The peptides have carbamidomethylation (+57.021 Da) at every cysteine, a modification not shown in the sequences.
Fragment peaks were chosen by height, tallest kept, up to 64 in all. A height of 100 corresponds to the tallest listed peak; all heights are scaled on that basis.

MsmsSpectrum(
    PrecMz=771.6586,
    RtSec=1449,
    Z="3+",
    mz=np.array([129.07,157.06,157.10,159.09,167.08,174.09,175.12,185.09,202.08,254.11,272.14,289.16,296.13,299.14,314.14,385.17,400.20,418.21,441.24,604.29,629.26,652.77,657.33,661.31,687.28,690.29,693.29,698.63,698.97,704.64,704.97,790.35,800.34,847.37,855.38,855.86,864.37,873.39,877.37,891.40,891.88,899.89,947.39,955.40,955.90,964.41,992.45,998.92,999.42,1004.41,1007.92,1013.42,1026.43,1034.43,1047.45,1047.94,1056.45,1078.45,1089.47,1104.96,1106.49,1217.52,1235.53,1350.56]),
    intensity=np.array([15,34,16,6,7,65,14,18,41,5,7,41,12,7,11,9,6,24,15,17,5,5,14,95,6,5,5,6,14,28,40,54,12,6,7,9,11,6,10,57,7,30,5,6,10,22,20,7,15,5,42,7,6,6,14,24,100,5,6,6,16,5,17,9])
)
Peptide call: NSPSEAQNLDENTTEGWENR, carrying a sodium ion in place of a proton (+21.982 Da) at an undetermined site
Probability correct: 90%
Lower-ranked matches: n/a
Source protein: Histone-lysine N-methyltransferase SETD5 (SETD5, Q9C0A6)
Residues: 190-209
Organism: Homo sapiens
Assigned peaks:
157.10	int. SP-CO
159.09	immonium W
167.08	int. SP-H2O
174.09	a2
175.12	y1
185.09	int. SP
202.08	b2
272.14	y2-NH3
289.16	y2
296.13	int. PSE-H2O
299.14	b3
314.14	int. PSE
385.17	int. PSEA
400.20	y3-H2O
418.21	y3
604.29	y4
661.31	y5
704.64	y18+++
704.97	y18+++ M+1
790.35	y6
800.34	y13++
855.86	y14-NH3++
864.37	y14++
873.39	y7-H2O
891.40	y7
899.89	y15++
955.40	y16-H2O++
955.90	y16-NH3++
964.41	y16++
992.45	y8
998.92	y17-H2O++
999.42	y17-NH3++
1007.92	y17++
1047.45	y18-H2O++
1047.94	y18-NH3++
1056.45	y18++
1078.45	b10
1089.47	y9-NH3
1106.49	y9
1217.52	y10-H2O
1235.53	y10

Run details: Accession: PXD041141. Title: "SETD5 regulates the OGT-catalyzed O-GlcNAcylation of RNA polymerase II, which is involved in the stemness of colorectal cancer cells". Sample: Homo sapiens. Experimental condition: material: cells; genotype: overexpression of Flag-tagged SETD5 and OGT; treatment: Thiamet-G (OGA inhibitor); extract: anti-FLAG immunoprecipitation, SETD5 gel band in-gel tryptic digest. Protease: trypsin. Instrument: Orbitrap Fusion Lumos (fragmentation by HCD).